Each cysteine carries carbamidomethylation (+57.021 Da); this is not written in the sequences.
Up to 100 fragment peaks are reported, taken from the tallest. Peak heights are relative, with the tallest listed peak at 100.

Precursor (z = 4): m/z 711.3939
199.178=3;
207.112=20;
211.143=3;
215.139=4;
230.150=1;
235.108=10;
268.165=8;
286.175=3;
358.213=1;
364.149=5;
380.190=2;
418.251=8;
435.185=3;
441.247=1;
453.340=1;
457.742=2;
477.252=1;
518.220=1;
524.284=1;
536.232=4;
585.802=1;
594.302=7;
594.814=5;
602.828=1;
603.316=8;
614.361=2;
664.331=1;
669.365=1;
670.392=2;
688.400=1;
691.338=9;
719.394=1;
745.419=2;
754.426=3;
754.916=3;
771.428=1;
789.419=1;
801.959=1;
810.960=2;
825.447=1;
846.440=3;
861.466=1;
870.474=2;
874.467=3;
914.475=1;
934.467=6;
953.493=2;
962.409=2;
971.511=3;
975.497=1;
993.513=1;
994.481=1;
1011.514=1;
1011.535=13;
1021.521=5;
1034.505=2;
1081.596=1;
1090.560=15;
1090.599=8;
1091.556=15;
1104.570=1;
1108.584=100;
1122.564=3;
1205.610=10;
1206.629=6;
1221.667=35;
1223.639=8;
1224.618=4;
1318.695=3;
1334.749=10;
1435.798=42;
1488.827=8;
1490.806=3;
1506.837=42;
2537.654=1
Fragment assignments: y3 +SRR = 418.251; y8 = 914.475; y8²⁺ = 457.742; y9 +P = 1011.535; y10 +P = 1108.584; y11 +I = 1221.667; y12 +L = 1334.749; y13 +T = 1435.798; y14 +A = 1506.837; b2 +SF = 235.108; b3 +E = 364.149; b4 +A = 435.185; b5 +T = 536.232; b6 +K = 664.331; b8 +PL = 874.467; b9 +F = 1021.521; b10 +T = 1122.564; b11 +T = 1223.639; y9-H2O = 993.513; y10-H2O = 1090.560; y10-NH3 = 1091.556; y11-NH3²⁺ = 602.828; y14-H2O = 1488.827; y14-NH3²⁺ = 745.419; y15-NH3²⁺ = 801.959; y20-NH3²⁺ = 1081.596; b5-H2O = 518.220; b10-H2O = 1104.570; b11-H2O = 1205.610; b11-H2O²⁺ = 603.316; b12-H2O = 1318.695; b14-H2O = 1490.806; a2 = 207.112; internal PL = 211.143; internal TI = 215.139; internal TK = 230.150; internal TIA-H2O = 268.165; internal TIA = 286.175; internal PLF = 358.213; internal PPGQ = 380.190
Interpretation: SFEATKPLFTTIATLIPPGQPVDSRR
ID confidence: 0.99
Monoisotopic mass: 2841.5389 Da
Precursor error: +2.7 ppm
Cleavages seen: 17 of 25
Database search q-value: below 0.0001
From protein: eIF-2-alpha kinase activator GCN1 (SMACR_07644, A0A8S8ZWV6)
Order taken from the database: S1-F2, P7-L8, G19-D23, S24-R26

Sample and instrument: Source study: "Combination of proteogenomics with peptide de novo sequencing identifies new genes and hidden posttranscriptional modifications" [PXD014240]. Sample origin: Sordaria macrospora. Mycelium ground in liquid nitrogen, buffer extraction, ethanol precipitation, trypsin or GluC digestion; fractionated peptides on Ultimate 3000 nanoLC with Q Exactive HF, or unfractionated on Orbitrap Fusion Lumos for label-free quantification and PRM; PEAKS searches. Recorded for this sample: strain: R19027 (wild type); genotype: wild type; genome: PRJNA391581; material: mycelium; time: 7 days; medium: BMM liquid medium; method: trypsin digestion, pH 8. The digesting enzyme was trypsin.